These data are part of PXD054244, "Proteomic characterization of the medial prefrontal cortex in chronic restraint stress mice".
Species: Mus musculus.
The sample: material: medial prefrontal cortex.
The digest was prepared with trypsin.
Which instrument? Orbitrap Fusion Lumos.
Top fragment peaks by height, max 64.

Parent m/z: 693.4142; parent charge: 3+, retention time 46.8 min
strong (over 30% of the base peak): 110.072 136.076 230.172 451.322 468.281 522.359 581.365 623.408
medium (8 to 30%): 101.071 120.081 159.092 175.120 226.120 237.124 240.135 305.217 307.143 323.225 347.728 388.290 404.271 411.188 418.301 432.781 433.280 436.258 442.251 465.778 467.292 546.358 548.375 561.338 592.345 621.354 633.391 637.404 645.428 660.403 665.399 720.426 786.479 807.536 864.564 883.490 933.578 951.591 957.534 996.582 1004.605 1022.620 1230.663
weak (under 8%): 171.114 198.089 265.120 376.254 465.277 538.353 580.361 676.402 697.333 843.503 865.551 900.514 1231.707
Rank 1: [+304.2071]-YIILGSAVGGGYTAK[+304.2071] - near certain, 99%
Chemical formula: C84[13C]14H158N18[15N]4O26
Mass error: +6.7 ppm
Bond coverage: 13 of 14
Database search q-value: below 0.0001
Fragment ions: 136.076 = Y immonium, 171.114 = int LG, 237.124 = int YT-CO, 265.120 = int YT, 305.217 = cleaved tag, 442.251 = y6-NH3(2+), 451.322 = y1, 468.281 = b1, 522.359 = y2, 581.365 = b2, 623.408 = y3, 786.479 = y4, 807.536 = b4, 843.503 = y5, 864.564 = b5, 883.490 = y6-NH3, 900.514 = y6, 933.578 = b6-H2O, 951.591 = b6, 957.534 = y7, 1004.605 = b7-H2O, 1022.620 = b7